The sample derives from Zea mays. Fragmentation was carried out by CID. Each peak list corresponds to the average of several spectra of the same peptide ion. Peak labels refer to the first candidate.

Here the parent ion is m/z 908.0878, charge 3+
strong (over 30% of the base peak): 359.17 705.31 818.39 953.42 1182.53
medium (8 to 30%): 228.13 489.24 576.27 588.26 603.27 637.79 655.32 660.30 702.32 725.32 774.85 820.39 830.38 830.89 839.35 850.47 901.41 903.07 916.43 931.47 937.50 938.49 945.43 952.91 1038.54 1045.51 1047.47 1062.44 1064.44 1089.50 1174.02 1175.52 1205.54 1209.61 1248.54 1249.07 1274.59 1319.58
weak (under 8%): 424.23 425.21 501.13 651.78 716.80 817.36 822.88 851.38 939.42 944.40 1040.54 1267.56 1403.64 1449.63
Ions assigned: [(489.24, "y3+"), (576.27, "y4+"), (705.31, "y5+"), (931.47, "y7+"), (1045.51, "y8+"), (1205.54, "y9+"), (603.27, "y9++"), (1319.58, "y10+"), (660.30, "y10++"), (830.89, "y13++"), (952.91, "y15++"), (1182.53, "y19++"), (228.13, "b2+"), (359.17, "b3+"), (655.32, "b6+"), (1062.44, "b9+"), (1175.52, "b10+"), (1274.59, "b11+"), (1403.64, "b12+"), (1267.56, "b21++"), (651.78, "y10-NH3++"), (1174.02, "y19-NH3++"), (953.42, "y15++ isotope")]
Best hit: NLMPQAYDELVENC(cam)NILESHYK(ac) - very high
Modifications: carbamidomethylation on C14 and acetylation on K22 | Elemental formula: C118H180N30O40S2 | Monoisotopic mass: 2721.2415 Da | Explained intensity: 51% | Bond coverage: 15 of 21 | Protein match: Pyruvate, phosphate dikinase 1, chloroplastic (PPDK1, P11155) | Protein positions: 370-391 | Species: Zea mays